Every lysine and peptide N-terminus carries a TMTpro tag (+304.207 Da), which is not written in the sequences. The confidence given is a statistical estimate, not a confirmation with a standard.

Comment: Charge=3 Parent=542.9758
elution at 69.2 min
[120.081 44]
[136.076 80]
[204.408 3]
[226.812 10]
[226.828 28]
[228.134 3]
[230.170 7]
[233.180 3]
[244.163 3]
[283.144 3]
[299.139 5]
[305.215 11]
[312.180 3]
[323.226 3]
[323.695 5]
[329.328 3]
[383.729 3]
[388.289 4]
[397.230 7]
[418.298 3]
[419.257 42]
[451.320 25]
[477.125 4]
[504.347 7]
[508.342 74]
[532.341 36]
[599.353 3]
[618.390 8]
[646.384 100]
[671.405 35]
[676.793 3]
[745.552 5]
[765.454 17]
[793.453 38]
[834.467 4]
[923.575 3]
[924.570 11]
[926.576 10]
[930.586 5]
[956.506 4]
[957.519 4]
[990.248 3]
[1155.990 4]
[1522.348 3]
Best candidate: NLNFYYGK
Posterior probability: 99%
Competing matches: none
PTMs: only the fixed ones; Formula: C65[13C]14H117N13[15N]4O19; Precursor mass error: -0.4 ppm; Explained intensity: 77%; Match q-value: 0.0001; Residues whose order the peaks leave open: none
Peak annotations: 120.081 = immonium F; 136.076 = immonium Y; 228.134 = internal LN; 305.215 = tag ion; 419.257 = b1; 451.320 = y1; 504.347 = a2; 508.342 = y2; 532.341 = b2; 618.390 = a3; 646.384 = b3; 671.405 = y3; 765.454 = a4; 793.453 = b4; 834.467 = y4

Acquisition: Proteolytic enzyme: trypsin. The data come from Orbitrap Fusion Lumos.